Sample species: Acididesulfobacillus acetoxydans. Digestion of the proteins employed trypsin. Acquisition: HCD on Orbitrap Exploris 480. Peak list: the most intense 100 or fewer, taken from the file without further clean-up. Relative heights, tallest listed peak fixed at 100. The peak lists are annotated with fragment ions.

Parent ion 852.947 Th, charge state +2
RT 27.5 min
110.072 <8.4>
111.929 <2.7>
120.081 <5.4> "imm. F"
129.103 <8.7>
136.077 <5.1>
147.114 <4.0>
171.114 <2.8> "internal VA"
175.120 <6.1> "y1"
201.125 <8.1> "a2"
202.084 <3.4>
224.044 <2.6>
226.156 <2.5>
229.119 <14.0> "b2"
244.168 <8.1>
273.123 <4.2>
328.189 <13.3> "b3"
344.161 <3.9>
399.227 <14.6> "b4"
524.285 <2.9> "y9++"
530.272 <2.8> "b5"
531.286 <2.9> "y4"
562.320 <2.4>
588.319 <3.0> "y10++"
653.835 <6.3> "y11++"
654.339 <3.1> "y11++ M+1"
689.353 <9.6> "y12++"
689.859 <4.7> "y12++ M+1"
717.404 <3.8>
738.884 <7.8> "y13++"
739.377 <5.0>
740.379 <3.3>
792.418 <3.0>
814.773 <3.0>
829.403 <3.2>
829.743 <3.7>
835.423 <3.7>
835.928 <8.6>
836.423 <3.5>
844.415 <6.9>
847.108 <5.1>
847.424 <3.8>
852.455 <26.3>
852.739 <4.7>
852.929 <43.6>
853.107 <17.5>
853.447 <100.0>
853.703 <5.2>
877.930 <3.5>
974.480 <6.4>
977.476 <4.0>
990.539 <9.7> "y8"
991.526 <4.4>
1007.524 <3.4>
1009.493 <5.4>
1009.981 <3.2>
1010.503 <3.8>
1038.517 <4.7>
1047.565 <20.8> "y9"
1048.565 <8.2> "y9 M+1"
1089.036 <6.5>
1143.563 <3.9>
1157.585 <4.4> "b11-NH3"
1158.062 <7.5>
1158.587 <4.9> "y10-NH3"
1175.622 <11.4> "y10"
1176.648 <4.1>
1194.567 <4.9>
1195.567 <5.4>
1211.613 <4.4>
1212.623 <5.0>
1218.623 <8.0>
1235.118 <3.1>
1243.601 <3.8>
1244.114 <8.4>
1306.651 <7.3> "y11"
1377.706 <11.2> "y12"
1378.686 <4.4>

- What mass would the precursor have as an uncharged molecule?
  It comes to 1703.879 Da, via (m/z − 1.00728) × 2.

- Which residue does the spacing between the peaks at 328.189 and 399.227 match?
  Gap of 71.038 observed, consistent with residue mass 71.037 for alanine (A).

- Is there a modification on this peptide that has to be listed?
  Modifications to report: none.

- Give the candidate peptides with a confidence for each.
  1. DIVAMQGPFSKELNR (firm)

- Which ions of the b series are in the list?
  b2, b3, b4 and b5.

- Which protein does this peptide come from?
  Precorrin-6A reductase (DEACI_1646, A0A8S0VWL2), residues 180 to 194.